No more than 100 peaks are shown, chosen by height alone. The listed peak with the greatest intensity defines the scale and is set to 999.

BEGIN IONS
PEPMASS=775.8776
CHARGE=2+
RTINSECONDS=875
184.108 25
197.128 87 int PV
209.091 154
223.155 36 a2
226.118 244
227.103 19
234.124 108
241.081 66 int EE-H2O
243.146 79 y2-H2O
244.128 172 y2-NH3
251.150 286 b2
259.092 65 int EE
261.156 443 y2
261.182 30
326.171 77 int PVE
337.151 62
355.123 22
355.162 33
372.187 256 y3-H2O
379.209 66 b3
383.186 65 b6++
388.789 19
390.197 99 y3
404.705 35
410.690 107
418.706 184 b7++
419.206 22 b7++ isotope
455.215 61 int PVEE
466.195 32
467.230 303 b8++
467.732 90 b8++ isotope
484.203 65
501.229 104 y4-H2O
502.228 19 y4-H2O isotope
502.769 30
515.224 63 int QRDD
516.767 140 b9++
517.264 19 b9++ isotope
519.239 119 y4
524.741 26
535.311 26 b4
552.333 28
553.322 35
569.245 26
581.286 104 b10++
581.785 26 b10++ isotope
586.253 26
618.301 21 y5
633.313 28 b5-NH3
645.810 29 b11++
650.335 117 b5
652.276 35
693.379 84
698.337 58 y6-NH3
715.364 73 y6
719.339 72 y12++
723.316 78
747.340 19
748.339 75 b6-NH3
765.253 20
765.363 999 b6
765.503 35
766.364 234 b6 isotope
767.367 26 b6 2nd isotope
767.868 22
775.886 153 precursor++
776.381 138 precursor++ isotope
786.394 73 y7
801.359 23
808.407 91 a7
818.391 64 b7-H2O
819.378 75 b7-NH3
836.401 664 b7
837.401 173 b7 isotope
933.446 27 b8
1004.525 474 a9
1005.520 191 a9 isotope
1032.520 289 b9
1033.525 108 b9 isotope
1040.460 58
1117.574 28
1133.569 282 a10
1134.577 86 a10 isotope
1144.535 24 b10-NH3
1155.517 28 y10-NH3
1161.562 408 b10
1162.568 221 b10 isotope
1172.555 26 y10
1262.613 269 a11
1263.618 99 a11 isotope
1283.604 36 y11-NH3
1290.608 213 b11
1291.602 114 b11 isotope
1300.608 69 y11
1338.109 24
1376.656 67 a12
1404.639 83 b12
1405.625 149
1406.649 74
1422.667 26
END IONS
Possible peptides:
1. IHQRDDAPVEENK	probable
Modifications: none | Formula: C64H103N21O24 | Calculated monoisotopic mass: 1549.7485 Da | Error: -5.0 ppm | Share of listed intensity explained: 84% | Bonds covered: 12 of 12 | Observed mass: 1549.741 Da | Residues whose order the peaks leave open: none

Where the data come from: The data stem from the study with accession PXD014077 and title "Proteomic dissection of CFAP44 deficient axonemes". Origin (species): Leishmania mexicana MHOM/GT/2001/U1103. Sample details: strain: MHOM/GT/2001/U1103 Cas9 T7; material: flagellar skeletons (axonemes) of promastigotes; genotype: parental (Cas9 T7); extract: detergent- and salt-insoluble flagellar skeleton fraction. The protease used was trypsin. Fragment spectra were generated by HCD and measured on Q Exactive.